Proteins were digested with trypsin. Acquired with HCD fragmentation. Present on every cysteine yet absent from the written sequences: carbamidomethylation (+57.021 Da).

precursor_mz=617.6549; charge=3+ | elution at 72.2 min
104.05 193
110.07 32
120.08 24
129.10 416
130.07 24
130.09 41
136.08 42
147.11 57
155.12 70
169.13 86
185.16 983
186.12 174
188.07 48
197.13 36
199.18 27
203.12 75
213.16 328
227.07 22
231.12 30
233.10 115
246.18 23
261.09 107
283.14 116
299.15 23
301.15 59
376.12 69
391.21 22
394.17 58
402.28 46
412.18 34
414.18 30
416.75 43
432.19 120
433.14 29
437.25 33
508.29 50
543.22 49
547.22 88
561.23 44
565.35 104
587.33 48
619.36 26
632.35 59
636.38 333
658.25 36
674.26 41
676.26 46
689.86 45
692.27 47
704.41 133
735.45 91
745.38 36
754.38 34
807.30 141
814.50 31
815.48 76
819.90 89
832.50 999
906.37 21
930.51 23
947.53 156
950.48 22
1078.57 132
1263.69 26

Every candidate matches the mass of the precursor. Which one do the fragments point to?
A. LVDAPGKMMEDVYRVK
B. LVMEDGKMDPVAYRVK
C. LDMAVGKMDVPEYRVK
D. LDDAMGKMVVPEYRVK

Best fit: B
Matched b and y ion counts: 6 for A, 16 for B, 4 for C and 4 for D.

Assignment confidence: 0.99
Identified fragments:
  832.50 y7
  185.16 a2
  129.10 y1-H2O
  636.38 y5
  213.16 b2
  104.05 imm M
  186.12 int(GK)
  947.53 y8
  1078.57 y9
  432.19 int(DGKM)
  233.10 int(ME-CO)
  261.09 int(ME)
  565.35 y4
  735.45 y6
  819.90 y14 2+
  169.13 int(PV-CO)
  815.48 y7-NH3
  203.12 int(VM-CO)
  376.12 int(MED)
  301.15 int(DGK)
  632.35 y11 2+
  147.11 y1
  587.33 int(PVAYR)
  402.28 y3
  689.86 y12 2+
  416.75 y7 2+
  136.08 imm Y
  130.09 y1-NH3
  197.13 int(PV)
  745.38 y13-H2O 2+
  754.38 y13 2+
  231.12 int(VM)
  433.14 int(MEDG)
  1263.69 y11
  619.36 y5-NH3
  246.18 y2
  930.51 y8-NH3
  391.21 int(AYR)